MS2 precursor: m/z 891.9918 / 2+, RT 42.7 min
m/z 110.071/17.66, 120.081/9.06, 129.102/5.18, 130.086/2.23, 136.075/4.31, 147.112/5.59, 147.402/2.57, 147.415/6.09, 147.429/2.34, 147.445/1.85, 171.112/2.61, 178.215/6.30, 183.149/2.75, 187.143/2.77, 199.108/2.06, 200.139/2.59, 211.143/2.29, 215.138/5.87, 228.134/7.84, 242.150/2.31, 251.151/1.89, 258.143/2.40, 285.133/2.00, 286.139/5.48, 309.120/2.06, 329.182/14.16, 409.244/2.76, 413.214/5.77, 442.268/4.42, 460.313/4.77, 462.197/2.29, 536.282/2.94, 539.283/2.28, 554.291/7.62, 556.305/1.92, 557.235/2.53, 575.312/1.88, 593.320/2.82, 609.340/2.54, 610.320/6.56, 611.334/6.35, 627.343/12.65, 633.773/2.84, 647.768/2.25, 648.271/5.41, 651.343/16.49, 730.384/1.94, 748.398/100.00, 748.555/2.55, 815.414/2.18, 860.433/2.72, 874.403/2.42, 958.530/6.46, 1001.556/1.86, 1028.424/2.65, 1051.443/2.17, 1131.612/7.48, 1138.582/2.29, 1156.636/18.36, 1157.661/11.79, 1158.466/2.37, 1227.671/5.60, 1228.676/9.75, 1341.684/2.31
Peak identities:
110.07,immonium H
171.11,internal-PT-CO
183.15,internal-PI-CO
187.14,a2
199.11,internal-PT
200.14,internal-LN-CO
211.14,internal-PI
215.14,b2
228.13,internal-LN
329.18,b3
409.24,internal-PTPI
413.21,internal-NLNA
442.27,b4
536.28,y5-H2O
539.28,b5-NH3
554.29,y5
556.31,b5
593.32,internal-PPPITS
609.34,b6-H2O
610.32,b6-NH3
627.34,b6
651.34,y6
730.38,y7-H2O
748.40,y7
958.53,y9
1156.64,y11
1227.67,y12
Matches:
  TLNLNAPTPIPPPITSH (0.99)
Modifications: none
Monoisotopic mass: 1781.9676 Da
Precursor mass error: +0.8 ppm
Bond coverage: 9 of 16
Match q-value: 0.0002
Measured neutral mass: 1781.969 Da
Termini: one end was not made by the enzyme
Order not fixed by the main ion series: T1-L2, P7-T8, P9-I10, P13-H17

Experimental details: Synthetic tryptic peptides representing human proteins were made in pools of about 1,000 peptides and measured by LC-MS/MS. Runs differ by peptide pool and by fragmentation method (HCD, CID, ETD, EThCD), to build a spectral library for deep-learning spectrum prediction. Conditions of this sample: run type: standard; material: synthetic tryptic peptide pool. The fragmentation method was HCD, and the measurements were made on Orbitrap Fusion ETD. No biological sample was used; the peptides were synthesised.